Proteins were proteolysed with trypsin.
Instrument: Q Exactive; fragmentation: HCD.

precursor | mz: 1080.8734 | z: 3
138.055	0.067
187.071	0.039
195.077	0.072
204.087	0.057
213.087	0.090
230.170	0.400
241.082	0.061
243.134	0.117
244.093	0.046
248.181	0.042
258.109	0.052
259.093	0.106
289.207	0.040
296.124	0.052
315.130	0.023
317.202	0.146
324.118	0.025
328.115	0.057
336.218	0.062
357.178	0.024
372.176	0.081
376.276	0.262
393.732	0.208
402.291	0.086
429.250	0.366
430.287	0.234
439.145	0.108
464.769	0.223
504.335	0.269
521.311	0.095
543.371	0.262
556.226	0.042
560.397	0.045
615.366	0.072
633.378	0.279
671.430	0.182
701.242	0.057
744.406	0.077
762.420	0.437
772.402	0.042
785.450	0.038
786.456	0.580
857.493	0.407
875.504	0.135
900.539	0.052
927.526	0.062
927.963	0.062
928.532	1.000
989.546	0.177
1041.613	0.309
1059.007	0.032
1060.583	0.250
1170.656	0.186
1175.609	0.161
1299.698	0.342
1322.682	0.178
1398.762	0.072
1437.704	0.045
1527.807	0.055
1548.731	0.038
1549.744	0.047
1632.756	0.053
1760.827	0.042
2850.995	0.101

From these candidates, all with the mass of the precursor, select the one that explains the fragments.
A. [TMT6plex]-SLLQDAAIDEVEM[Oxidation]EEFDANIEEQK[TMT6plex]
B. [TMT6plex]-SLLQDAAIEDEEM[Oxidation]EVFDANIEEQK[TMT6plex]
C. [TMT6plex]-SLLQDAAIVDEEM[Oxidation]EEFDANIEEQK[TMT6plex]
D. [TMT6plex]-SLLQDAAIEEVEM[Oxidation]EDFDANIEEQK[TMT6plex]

The peptide is [TMT6plex]-SLLQDAAIEEVEM[Oxidation]EDFDANIEEQK[TMT6plex] (D). b and y ion matches: 17 for A, 18 for B, 17 for C and 22 for D.

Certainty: 90%
Fragment ions: b7 at 928.532, b5 at 786.456, y4 at 762.420, b6 at 857.493, whole tag at 230.170, y5-H2O(2+) at 429.250, b10 at 1299.698, b8 at 1041.613, y3 at 633.378, y2 at 504.335, b3 at 543.371, y1 at 376.276, y7 at 1060.583, b2 at 430.287, b9 at 1170.656, b4 at 671.430, y9 at 1322.682, y6 at 989.546, y8 at 1175.609, b1 at 317.202, y5 at 875.504, internal IE at 243.134, internal EE at 259.093, a2 at 402.291, internal IEE at 372.176, y4-H2O at 744.406, y3-H2O at 615.366, b11 at 1398.762, internal EE-H2O at 241.082, b12 at 1527.807, internal EQ at 258.109, a7 at 900.539, y11-H2O isotope at 1549.744, internal QD at 244.093, y10 at 1437.704, a1 at 289.207, internal DA at 187.071, y11-H2O at 1548.731, internal LQD at 357.178, internal QDA at 315.130